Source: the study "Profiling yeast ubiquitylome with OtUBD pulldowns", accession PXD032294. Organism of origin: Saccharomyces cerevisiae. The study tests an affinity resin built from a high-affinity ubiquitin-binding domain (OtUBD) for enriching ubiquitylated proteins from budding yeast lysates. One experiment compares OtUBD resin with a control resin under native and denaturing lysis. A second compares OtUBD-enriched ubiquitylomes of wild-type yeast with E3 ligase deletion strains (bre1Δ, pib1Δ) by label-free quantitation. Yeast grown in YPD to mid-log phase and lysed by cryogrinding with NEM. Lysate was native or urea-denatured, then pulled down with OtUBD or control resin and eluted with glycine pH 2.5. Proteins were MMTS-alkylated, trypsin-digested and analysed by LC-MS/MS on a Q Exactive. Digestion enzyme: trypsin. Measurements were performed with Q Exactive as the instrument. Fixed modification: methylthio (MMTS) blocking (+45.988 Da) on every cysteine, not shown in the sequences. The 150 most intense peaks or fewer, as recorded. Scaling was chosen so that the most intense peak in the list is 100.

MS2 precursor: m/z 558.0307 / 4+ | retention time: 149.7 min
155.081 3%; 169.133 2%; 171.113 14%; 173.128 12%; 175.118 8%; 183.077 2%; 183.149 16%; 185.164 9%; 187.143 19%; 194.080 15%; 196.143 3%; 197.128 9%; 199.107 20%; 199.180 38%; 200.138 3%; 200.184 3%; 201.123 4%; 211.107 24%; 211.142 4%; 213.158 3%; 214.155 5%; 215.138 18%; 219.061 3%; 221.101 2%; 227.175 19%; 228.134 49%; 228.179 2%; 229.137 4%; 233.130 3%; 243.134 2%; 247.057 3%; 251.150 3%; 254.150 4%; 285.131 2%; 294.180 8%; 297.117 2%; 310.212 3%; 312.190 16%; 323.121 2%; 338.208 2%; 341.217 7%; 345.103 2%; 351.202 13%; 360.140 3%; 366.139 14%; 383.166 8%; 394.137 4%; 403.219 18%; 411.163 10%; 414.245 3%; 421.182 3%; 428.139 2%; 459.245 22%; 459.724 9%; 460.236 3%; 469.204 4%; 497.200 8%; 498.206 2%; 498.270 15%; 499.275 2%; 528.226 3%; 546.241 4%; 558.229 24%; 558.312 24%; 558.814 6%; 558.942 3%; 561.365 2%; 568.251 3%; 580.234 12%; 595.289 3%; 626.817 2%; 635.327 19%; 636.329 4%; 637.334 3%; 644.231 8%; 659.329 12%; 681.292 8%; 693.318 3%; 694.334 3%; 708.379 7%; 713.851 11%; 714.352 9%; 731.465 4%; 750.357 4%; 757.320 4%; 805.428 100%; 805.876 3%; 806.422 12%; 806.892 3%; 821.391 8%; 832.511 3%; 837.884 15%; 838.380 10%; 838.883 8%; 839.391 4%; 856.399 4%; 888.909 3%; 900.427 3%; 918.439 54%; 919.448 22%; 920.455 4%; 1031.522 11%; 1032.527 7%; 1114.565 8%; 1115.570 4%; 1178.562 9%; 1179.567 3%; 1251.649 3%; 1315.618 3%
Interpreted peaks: a2 at 200.138 | b2-17 at 211.107 | b2 at 228.134 | b2 M+1 at 229.137 | y2 at 294.180 | int(LTP) at 312.190 | b3 at 341.217 | y3 at 351.202 | int(PCL) at 360.140 | int(PADH) at 421.182 | y8^2 at 459.724 | int(PCLH) at 497.200 | int(PCLH) M+1 at 498.206 | y4 at 498.270 | y4 M+1 at 499.275 | int(PADHF) at 568.251 | y5 at 635.327 | y5 M+1 at 636.329 | y5 M+2 at 637.334 | int(PCLHM(ox)) at 644.231 | y6 at 750.357 | int(PCLHM(ox)L) at 757.320 | y14-64^2 at 805.876 | y7 at 821.391 | y14^2 at 837.884 | y14^2 M+1 at 838.380 | y14^2 M+2 at 838.883 | y14^2 M+3 at 839.391 | y8-18 at 900.427 | y8 at 918.439 | y8 M+1 at 919.448 | y8 M+2 at 920.455 | y9 at 1031.522 | y9 M+1 at 1032.527 | y10-64 at 1114.565 | y10-64 M+1 at 1115.570 | y10 at 1178.562 | y10 M+1 at 1179.567 | y11 at 1315.618
Interpretation: VQLLTPCLHM(ox)LPADHFGFK - 99%
Elemental formula: C102H157N25O25S3
Theoretical neutral mass: 2228.0945 Da
Error: -0.3 ppm
Cleavages seen: 13 of 18
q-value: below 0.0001
Protein match: Lysine--tRNA ligase, cytoplasmic (KRS1, P15180)
Organism: Saccharomyces cerevisiae
Residues the ladder does not order: V1-Q2, L4-T5, P6-L8, F18-K19